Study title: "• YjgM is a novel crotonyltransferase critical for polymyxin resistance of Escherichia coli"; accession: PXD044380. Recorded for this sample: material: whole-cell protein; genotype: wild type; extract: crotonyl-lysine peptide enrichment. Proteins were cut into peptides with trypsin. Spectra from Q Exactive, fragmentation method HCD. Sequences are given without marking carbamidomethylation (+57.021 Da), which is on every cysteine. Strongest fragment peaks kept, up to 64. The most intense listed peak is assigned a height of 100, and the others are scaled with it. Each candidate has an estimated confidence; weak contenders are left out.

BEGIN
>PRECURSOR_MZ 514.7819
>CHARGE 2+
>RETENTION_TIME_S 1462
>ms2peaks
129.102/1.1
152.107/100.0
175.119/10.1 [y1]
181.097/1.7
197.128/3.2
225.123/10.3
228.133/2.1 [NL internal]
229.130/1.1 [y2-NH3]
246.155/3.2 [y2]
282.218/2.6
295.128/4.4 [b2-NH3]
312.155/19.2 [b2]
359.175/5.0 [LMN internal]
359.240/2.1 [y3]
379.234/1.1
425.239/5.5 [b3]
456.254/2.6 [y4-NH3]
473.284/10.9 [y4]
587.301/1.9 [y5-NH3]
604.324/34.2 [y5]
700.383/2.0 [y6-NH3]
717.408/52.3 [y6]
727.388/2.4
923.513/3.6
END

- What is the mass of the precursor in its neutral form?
  Evaluating 2 × (m/z − 1.00728) gives 1027.549 Da.

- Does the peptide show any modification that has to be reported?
  The answer is yes: crotonylation on K2.

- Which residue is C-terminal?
  R, that is, arginine.

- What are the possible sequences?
  DK[Crotonyl]LMNLAR
Assignment confidence: 99%

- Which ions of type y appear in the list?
  y1, y2, y3, y4, y5 and y6.

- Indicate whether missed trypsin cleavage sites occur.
  None present.

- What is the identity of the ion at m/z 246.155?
  The ion observed at m/z 246.155 is y2. It represents the last 2 residues (AR), charge 1+.

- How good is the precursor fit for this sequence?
  The m/z calculates to 514.7815, so the error is +0.8 ppm.